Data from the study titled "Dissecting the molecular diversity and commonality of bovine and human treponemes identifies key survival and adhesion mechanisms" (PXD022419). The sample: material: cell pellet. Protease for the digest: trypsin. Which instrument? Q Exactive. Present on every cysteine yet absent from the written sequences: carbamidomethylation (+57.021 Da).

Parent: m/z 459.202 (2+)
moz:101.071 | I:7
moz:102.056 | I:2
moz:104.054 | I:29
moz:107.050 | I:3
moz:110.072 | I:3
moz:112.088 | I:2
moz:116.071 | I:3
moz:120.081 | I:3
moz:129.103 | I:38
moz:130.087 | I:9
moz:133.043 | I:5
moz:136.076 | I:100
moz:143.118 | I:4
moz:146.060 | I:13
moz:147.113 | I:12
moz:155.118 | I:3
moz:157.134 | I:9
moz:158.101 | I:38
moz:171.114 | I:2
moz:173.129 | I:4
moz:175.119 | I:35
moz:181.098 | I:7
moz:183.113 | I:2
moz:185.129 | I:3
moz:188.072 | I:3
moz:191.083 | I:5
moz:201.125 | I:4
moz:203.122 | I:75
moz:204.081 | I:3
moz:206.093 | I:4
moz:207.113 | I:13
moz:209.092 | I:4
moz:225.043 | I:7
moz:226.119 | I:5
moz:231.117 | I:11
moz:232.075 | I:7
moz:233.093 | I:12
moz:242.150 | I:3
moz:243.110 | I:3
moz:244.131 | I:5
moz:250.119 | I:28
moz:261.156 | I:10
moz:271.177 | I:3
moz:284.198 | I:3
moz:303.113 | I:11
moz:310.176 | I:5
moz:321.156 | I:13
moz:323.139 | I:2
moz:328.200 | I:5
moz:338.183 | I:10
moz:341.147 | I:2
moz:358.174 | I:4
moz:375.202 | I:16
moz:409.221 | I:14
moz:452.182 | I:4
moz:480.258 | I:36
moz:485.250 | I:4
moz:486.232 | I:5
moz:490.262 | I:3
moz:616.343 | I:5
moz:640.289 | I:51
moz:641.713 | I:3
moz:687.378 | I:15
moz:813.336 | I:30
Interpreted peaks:
136.076,Imm-Y
640.289,y5+
480.258,y4+
175.119,y1+
250.119,a2+
409.221,y3+
321.156,y2-NH3+
303.113,internal CAA
338.183,y2+
133.043,Imm-C(cam)
112.088,Imm-R-NH3
Leading candidate: NYCAAYR
Certainty: 98%
Mods: only the fixed ones
Calculated monoisotopic mass: 916.3861 Da
Cleavages seen: 5 of 6
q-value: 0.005
Order taken from the database: N1-Y2